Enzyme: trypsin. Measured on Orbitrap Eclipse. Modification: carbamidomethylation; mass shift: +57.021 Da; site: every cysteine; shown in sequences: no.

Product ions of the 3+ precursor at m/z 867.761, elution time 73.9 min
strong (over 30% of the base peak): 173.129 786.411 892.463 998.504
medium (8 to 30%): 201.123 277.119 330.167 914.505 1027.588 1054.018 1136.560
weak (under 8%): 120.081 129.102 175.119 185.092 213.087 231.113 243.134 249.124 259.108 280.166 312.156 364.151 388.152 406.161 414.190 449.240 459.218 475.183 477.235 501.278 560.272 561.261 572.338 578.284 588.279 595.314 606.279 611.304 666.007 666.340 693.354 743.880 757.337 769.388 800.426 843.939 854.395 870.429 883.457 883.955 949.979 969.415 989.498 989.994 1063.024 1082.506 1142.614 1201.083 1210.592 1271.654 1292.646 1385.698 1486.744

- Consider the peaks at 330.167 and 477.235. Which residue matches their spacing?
  It works out to 147.068, which fits phenylalanine (F) (residue mass 147.068).

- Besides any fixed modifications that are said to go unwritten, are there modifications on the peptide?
  No, none to report.

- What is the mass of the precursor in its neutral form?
  2600.261 Da, found by subtracting 1.00728 from the m/z and multiplying the difference by 3.

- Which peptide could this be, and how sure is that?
  SLEFEPDPSLTNEDLKPTSPTQR, very high

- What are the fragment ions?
  120.081 immonium F | 173.129 a2+ | 175.119 y1+ | 185.092 PS internal | 201.123 b2+ | 213.087 PD internal | 243.134 LE internal | 249.124 EF-CO internal | 259.108 EF-H2O internal | 277.119 EF internal | 312.156 b3-H2O+ | 330.167 b3+ | 388.152 EFE-H2O internal | 406.161 EFE internal | 449.240 y8-NH3++ | 477.235 b4+ | 501.278 y4+ | 578.284 a5+ | 606.279 b5+ | 611.304 PDPSLT internal | 693.354 y12++ | 743.880 y13++ | 769.388 y7-NH3+ | 786.411 y7+ | 800.426 y14++ | 843.939 y15++ | 883.457 y16-H2O++ | 883.955 y16-NH3++ | 892.463 y16++ | 914.505 y8+ | 949.979 y17++ | 989.498 y18-H2O++ | 989.994 y18-NH3++ | 998.504 y18++ | 1027.588 y9+ | 1054.018 y19-H2O++ | 1063.024 y19++ | 1136.560 y20++ | 1142.614 y10+ | 1201.083 y21++ | 1271.654 y11+ | 1385.698 y12+ | 1486.744 y13+

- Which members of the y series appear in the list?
  y1, y4, y7, y8, y9, y10, y11, y12, y13, y14, y15, y16, y17, y18, y19, y20 and y21.